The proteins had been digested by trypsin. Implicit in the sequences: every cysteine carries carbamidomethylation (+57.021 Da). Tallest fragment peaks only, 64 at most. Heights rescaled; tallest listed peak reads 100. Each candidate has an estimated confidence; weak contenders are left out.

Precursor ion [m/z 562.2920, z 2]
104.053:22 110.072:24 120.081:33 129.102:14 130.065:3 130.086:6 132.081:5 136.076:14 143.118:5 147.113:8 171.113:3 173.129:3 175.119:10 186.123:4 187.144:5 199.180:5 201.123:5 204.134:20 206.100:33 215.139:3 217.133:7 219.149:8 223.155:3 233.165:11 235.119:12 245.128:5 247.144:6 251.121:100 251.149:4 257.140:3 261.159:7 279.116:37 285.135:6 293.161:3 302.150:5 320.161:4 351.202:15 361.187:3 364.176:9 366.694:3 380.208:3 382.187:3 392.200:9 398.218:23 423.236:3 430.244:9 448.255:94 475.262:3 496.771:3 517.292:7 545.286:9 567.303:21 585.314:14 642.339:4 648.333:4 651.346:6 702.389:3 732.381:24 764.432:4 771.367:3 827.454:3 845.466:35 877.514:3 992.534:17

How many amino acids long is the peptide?
9 residues.

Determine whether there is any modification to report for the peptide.
Nope.

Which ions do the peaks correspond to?
147.113 [y1], 204.134 [y2], 351.202 [y3], 448.255 [y4], 585.314 [y5], 293.161 [y5^2+], 732.381 [y6], 366.694 [y6^2+], 845.466 [y7], 423.236 [y7^2+], 992.534 [y8], 496.771 [y8^2+], 279.116 [b2], 392.200 [b3], 129.102 [y1-18], 130.086 [y1-17], 186.123 [y2-18], 430.244 [y4-18], 251.121 [a2], 217.133 [int(PF-28)], 233.165 [int(FL-28)], 235.119 [int(HP)], 245.128 [int(PF)], 257.140 [int(FH-28)], 261.159 [int(FL)], 285.135 [int(FH)], 302.150 [int(PFG)], 382.187 [int(FHP)], 398.218 [int(LFH)], 545.286 [int(FLFH)], 104.053 [immonium M], 110.072 [immonium H], 120.081 [immonium F]

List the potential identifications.
MFLFHPFGK
Probability correct: 0.99

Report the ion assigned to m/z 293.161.
The signal at m/z 293.161 corresponds to y5^2+, namely the last 5 residues (HPFGK), charge 2+.

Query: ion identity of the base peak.
At m/z 251.121 the ion is a2, which denotes the first 2 residues (MF), charge 1+, minus CO.

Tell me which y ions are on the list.
y1, y2, y3, y4, y5, y6, y7 and y8.

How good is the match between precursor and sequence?
The expected m/z is 562.2915, making the error +0.9 ppm.